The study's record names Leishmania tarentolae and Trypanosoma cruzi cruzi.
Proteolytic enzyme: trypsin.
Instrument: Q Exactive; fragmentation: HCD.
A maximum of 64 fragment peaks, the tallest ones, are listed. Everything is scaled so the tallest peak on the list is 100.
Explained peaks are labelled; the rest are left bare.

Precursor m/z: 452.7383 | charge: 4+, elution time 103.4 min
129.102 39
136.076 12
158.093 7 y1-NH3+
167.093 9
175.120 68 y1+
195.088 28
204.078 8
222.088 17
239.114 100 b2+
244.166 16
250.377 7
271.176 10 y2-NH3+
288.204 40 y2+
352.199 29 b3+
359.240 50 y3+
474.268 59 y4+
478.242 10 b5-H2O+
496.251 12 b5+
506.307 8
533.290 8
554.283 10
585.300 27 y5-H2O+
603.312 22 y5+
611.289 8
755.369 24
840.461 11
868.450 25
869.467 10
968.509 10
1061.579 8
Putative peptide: THLSGPLRDEVEDALR
Match probability: 0.99
Competing matches: -
Modified residues: none; Calculated monoisotopic mass: 1806.9224 Da; Precursor error: +0.9 ppm; Matched intensity: 63%; Bonds covered: 8 of 15; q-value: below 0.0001; Protein match: Pentacotripeptide-repeat region of PRORP domain-containing protein (LtaPh_2904451, A0A640KL19); Species: Leishmania tarentolae; Residues whose order the peaks leave open: T1-H2, S4-G5, P6-V11